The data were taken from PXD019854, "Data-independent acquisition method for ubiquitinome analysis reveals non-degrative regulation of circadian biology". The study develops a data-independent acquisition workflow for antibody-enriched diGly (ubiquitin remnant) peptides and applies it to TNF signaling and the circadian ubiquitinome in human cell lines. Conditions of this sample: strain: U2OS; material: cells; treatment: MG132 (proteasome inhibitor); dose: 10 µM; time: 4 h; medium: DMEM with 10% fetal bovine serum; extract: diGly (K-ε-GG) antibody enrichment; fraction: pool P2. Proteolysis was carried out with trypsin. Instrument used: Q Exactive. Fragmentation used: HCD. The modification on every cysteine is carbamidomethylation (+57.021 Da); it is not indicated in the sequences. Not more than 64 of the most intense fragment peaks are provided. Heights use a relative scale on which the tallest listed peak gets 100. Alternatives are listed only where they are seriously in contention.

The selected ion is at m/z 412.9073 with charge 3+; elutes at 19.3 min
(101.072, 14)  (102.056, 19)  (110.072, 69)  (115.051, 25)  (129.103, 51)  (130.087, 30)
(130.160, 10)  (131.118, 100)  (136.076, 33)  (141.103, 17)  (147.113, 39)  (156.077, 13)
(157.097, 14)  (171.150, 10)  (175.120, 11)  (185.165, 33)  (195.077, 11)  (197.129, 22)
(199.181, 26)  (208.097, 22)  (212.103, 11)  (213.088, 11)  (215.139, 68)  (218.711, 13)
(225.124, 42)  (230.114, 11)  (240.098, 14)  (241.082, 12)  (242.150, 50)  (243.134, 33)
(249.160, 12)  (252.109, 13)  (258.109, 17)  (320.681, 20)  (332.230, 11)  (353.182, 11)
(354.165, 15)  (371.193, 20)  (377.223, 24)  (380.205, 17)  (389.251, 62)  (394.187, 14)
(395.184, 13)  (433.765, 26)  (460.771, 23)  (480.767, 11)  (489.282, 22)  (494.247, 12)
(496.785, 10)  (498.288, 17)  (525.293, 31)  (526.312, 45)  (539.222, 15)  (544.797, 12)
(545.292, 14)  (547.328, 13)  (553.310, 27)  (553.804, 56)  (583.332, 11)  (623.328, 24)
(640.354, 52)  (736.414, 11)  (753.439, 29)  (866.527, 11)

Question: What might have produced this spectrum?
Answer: LQELINHK(gg)K, firm

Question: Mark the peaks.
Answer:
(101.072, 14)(imm(Q))  (102.056, 19)(imm(E))  (110.072, 69)(imm(H))  (115.051, 25)(none)  (129.103, 51)(y1-H2O)  (130.087, 30)(y1-NH3)
(130.160, 10)(none)  (131.118, 100)(none)  (136.076, 33)(none)  (141.103, 17)(none)  (147.113, 39)(y1)  (156.077, 13)(none)
(157.097, 14)(none)  (171.150, 10)(none)  (175.120, 11)(none)  (185.165, 33)(none)  (195.077, 11)(none)  (197.129, 22)(none)
(199.181, 26)(none)  (208.097, 22)(none)  (212.103, 11)(none)  (213.088, 11)(none)  (215.139, 68)(internal EL-CO)  (218.711, 13)(none)
(225.124, 42)(b2-NH3)  (230.114, 11)(internal QE-CO)  (240.098, 14)(internal QE-H2O)  (241.082, 12)(none)  (242.150, 50)(b2)  (243.134, 33)(internal EL)
(249.160, 12)(none)  (252.109, 13)(internal NH)  (258.109, 17)(internal QE)  (320.681, 20)(y4++)  (332.230, 11)(none)  (353.182, 11)(b3-H2O)
(354.165, 15)(b3-NH3)  (371.193, 20)(b3)  (377.223, 24)(y5++)  (380.205, 17)(internal HK(gg))  (389.251, 62)(y2)  (394.187, 14)(none)
(395.184, 13)(none)  (433.765, 26)(y6++)  (460.771, 23)(none)  (480.767, 11)(none)  (489.282, 22)(y7-H2O++)  (494.247, 12)(internal NHK(gg))
(496.785, 10)(none)  (498.288, 17)(y7++)  (525.293, 31)(none)  (526.312, 45)(y3)  (539.222, 15)(none)  (544.797, 12)(none)
(545.292, 14)(none)  (547.328, 13)(none)  (553.310, 27)(y8-H2O++)  (553.804, 56)(y8-NH3++)  (583.332, 11)(none)  (623.328, 24)(y4-NH3)
(640.354, 52)(y4)  (736.414, 11)(y5-NH3)  (753.439, 29)(y5)  (866.527, 11)(y6)